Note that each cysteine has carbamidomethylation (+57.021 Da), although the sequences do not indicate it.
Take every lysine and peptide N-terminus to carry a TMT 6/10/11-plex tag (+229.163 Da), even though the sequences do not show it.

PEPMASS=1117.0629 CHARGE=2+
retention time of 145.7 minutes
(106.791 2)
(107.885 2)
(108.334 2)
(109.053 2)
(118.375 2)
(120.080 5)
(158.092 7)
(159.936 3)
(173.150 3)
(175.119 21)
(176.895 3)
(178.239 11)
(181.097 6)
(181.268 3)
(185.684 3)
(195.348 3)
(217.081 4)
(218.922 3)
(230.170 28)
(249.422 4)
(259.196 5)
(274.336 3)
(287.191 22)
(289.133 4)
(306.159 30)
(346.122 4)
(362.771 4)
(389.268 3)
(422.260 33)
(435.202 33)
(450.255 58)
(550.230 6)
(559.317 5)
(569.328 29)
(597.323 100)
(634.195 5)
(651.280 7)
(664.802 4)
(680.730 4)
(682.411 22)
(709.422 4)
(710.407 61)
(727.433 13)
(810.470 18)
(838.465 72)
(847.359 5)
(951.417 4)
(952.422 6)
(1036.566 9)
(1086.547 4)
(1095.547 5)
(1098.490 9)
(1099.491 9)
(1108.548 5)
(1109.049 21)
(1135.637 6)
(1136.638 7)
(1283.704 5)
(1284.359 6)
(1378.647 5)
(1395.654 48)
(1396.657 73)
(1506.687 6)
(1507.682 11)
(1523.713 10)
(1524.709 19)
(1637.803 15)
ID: GYFIQPTVFSNVTDEMR (confidence 0.99)
Modifications: only the fixed ones | Monoisotopic mass: 2232.1088 Da | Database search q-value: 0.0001 | Protein: Aldehyde dehydrogenase domain-containing protein (ALDH1A1, A0ABI7Y9T4) | Species: Felis catus | Neutral mass: 2232.111 Da | Residues whose order the peaks leave open: P6-T7, S10-V12
Fragment ions: 175.119 is y1 | 306.159 is y2 | 435.202 is y3 | 550.230 is y4 | 651.280 is y5 | 951.417 is y8 | 1098.490 is y9 | 1395.654 is y12 | 1523.713 is y13 | 287.191 is b1 | 450.255 is b2 | 597.323 is b3 | 710.407 is b4 | 838.465 is b5 | 1036.566 is b7 | 1135.637 is b8 | 158.092 is y1-NH3 | 289.133 is y2-NH3 | 847.359 is y7-NH3 | 1506.687 is y13-NH3 | 259.196 is a1 | 422.260 is a2 | 569.328 is a3 | 682.411 is a4 | 810.470 is a5 | 1108.548 is prec-NH3++ | 217.081 is int TD | 346.122 is int TDE | 120.080 is imm. F | 230.170 is cleaved tag | 1099.491 is y9 isotope | 1136.638 is b8 isotope | 1396.657 is y12 isotope

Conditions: Species: Felis catus. Proteolysis: trypsin. Data were collected on Orbitrap Fusion Lumos.